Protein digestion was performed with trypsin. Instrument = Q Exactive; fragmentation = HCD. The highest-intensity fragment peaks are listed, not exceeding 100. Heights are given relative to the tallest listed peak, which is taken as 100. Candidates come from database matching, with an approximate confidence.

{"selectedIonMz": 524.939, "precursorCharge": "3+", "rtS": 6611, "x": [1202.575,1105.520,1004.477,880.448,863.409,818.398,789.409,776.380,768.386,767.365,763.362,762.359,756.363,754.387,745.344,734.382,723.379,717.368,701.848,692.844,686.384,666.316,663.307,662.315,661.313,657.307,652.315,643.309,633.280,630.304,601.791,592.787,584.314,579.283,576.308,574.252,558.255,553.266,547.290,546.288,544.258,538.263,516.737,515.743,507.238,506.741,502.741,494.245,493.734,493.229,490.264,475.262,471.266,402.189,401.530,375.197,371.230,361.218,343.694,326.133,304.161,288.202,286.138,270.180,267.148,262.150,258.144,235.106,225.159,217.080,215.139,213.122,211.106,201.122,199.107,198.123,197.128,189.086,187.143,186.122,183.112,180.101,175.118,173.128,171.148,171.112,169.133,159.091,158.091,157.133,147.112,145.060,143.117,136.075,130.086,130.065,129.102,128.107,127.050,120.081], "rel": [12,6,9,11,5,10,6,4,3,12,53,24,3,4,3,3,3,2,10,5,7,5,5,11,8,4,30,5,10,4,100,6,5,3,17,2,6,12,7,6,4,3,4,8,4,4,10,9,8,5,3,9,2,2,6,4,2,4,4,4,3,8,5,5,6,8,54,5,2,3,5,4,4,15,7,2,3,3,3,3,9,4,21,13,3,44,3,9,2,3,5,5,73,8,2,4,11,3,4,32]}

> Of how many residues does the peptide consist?
The peptide is 13 residues long.

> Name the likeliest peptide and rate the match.
1. AVVTPTWK[+57.0215]EEAER: 90%

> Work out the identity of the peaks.
143.117 [a2]; 158.091 [y1-NH3]; 159.091 [Imm-W]; 171.112 [b2]; 173.128 [internal-VT-CO]; 175.118 [y1]; 183.112 [internal-VT-H2O]; 199.107 [internal-TP]; 201.122 [internal-VT]; 270.180 [b3]; 304.161 [y2]; 371.230 [b4]; 375.197 [y3]; 493.734 [y7-H2O++]; 502.741 [y7++]; 544.258 [y8-H2O++]; 553.266 [y8++]; 592.787 [y9-H2O++]; 601.791 [y9++]; 633.280 [y5]; 643.309 [y10-H2O++]; 652.315 [y10++]; 692.844 [y11-H2O++]; 701.848 [y11++]; 818.398 [y6]; 1004.477 [y7]; 1105.520 [y8]; 1202.575 [y9]